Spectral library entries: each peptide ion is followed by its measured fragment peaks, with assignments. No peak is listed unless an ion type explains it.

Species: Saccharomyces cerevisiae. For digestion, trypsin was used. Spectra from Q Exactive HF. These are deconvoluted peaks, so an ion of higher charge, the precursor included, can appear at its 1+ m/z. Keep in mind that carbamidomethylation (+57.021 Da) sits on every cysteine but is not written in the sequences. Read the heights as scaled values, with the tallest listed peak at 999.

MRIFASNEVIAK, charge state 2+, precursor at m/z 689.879
102.06 | 95 = imm(E);
104.05 | 55 = imm(M);
120.08 | 437 = imm(F);
129.10 | 880 = y(1)-H2O;
130.09 | 273 = y(1)-NH3;
147.11 | 507 = y(1);
200.14 | 131 = y(2)-H2O;
201.12 | 55 = y(2)-NH3;
218.15 | 622 = y(2);
271.12 | 181 = b(2)-NH3;
288.15 | 53 = b(2);
331.23 | 217 = y(3);
430.30 | 56 = y(4);
475.23 | 52 = b(8)^2;
706.36 | 82 = b(6);
820.41 | 150 = b(7);
949.46 | 999 = b(8);
1020.53 | 123 = a(9);
1048.52 | 748 = b(9);
1161.61 | 278 = b(10);
1232.65 | 140 = b(11);
1378.76 | 479 = precursor
Match confidence: 0.99